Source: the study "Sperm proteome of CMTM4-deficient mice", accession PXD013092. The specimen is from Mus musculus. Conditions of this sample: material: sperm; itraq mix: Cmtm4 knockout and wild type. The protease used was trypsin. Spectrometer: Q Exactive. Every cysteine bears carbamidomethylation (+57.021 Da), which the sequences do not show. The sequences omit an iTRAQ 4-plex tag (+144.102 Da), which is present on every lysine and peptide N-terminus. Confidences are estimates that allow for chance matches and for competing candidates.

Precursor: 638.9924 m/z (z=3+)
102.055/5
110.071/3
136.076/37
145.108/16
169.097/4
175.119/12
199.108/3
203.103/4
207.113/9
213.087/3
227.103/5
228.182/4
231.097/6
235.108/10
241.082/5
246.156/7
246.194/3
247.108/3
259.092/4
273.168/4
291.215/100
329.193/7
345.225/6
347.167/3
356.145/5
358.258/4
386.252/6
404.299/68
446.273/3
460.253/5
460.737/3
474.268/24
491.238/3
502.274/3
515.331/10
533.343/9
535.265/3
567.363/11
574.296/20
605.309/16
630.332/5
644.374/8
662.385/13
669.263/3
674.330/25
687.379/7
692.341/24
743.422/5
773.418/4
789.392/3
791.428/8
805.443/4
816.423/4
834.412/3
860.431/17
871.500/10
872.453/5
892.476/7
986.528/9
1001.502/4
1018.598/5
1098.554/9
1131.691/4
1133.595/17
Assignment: TVEMSPAYTEEELK
Match probability: 99%
Theoretical neutral mass: 1913.9536 Da
Matched intensity: 69%
Bond coverage: 13 of 13
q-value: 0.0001
Protein: Nucleobindin-1 (Nucb1, Q02819)
Position in protein: 334-347
Stretches of unproven order: none
Matched peaks:
- 291.22: y1
- 404.30: y2
- 533.34: y3
- 662.39: y4
- 791.43: y5
- 892.48: y6
- 246.16: b1
- 345.23: b2
- 474.27: b3
- 605.31: b4
- 692.34: b5
- 789.39: b6
- 860.43: b7
- 515.33: y3-H2O
- 644.37: y4-H2O
- 773.42: y5-H2O
- 674.33: b5-H2O
- 446.27: a3
- 169.10: internal PA
- 203.10: internal TE-CO
- 207.11: internal AY-CO
- 213.09: internal TE-H2O
- 231.10: internal TE
- 235.11: internal AY
- 241.08: internal EE-H2O
- 259.09: internal EE
- 102.06: immonium E
- 136.08: immonium Y
- 145.11: whole tag